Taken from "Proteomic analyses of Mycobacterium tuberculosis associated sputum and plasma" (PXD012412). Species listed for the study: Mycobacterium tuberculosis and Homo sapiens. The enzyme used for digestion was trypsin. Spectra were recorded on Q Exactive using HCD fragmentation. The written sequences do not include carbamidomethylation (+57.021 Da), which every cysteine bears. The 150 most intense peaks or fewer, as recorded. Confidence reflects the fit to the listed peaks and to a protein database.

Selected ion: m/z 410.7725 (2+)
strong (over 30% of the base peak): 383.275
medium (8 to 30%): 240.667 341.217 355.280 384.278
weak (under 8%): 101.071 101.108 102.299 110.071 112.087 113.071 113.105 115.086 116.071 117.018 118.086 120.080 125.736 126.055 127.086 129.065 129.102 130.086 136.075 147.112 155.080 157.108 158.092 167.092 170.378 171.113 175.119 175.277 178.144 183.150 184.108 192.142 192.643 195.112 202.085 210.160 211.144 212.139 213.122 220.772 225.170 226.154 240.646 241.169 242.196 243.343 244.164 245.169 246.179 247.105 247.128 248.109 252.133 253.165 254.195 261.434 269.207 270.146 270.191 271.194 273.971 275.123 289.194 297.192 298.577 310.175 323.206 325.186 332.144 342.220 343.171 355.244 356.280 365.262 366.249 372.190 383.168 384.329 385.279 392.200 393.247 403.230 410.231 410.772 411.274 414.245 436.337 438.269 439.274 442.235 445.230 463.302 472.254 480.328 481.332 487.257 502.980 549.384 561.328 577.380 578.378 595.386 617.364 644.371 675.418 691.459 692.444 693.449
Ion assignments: [(147.112, "y1 +K"), (244.164, "y2 +P"), (341.217, "y3 +P"), (270.191, "b2 +LR"), (480.328, "b4 +PL"), (240.667, "b4²⁺"), (577.380, "b5 +P"), (289.194, "b5²⁺"), (129.102, "y1-H2O"), (130.086, "y1-NH3"), (226.154, "y2-H2O"), (323.206, "y3-H2O"), (253.165, "b2-NH3"), (463.302, "b4-NH3"), (242.196, "a2"), (549.384, "a5"), (410.772, "p²⁺"), (101.108, "imm(K)"), (112.087, "imm(R-NH3)"), (241.169, "b4²⁺ M+1"), (245.169, "y2 M+1"), (271.194, "b2 M+1"), (342.220, "y3 M+1"), (411.274, "p²⁺ M+1"), (481.332, "b4 M+1"), (578.378, "b5 M+1")]
Putative peptide: LRPLPPK
Confidence: medium, 70%
Other possibilities: LRLPPPK [very low, 25%]